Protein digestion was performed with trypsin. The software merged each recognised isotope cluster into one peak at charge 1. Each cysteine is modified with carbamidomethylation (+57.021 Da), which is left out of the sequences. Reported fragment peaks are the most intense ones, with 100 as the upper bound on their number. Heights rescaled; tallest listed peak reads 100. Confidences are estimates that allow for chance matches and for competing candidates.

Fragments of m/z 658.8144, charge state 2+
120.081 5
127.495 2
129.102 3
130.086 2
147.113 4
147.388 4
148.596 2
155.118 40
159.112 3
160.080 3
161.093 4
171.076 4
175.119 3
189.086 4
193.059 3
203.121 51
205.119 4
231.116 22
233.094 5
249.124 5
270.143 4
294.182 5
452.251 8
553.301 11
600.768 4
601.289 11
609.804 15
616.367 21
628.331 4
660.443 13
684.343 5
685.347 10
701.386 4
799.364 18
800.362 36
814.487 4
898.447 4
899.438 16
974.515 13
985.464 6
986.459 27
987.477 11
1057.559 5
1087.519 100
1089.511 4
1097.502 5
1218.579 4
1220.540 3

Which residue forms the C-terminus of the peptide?
The residue is lysine (K).

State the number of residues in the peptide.
Its length is 12 residues.

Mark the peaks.
147.113: y1, 294.182: y2, 452.251: y4, 553.301: y5, 684.343: y6, 799.364: y7, 898.447: y8, 985.464: y9, 231.116: b2, 129.102: y1-H2O, 130.086: y1-NH3, 600.768: y11-NH3++, 203.121: a2, 120.081: immonium F

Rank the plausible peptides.
1) VMTSVDMTGTFK (99%)